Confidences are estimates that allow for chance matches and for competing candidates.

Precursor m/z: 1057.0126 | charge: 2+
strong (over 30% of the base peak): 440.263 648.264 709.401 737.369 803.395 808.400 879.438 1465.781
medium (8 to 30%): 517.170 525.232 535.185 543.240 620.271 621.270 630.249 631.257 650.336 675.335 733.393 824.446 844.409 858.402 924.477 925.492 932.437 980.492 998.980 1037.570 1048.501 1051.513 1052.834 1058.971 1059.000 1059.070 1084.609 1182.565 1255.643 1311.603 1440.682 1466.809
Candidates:
#1 SDC[Propionamide]TGLPLSMLTNPATPPAR: 90%
Modified residues: propionamide on C3 | Elemental formula: C89H149N25O30S2 | Precursor error: -11.2 ppm | Share of listed intensity explained: 45% | Protein's organism: Homo sapiens | Measured neutral mass: 2112.011 Da
Peak identities:
y4	440.263
b5-H2O	517.170
b5	535.185
a6	620.271
b6-H2O	630.249
b6	648.264
y7	709.401
y14++	733.393
b8	858.402
y9	924.477
y10	1037.570
precursor-NH3++	1048.501
y12	1255.643
y14	1465.781

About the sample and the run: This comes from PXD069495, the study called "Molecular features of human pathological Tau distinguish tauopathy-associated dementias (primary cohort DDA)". Sample from Homo sapiens. Cortex homogenised, sarkosyl-insoluble fraction isolated by ultracentrifugation, FASP trypsin digestion with acrylamide alkylation, C18 desalting; nanoElute C18 90 min gradient on timsTOF Pro in DDA-PASEF mode. Experimental condition: material: cerebral cortex; clinical group: chronic traumatic encephalopathy; extract: sarkosyl-insoluble fraction. The enzyme used for digestion was trypsin. Source instrument: timsTOF Pro.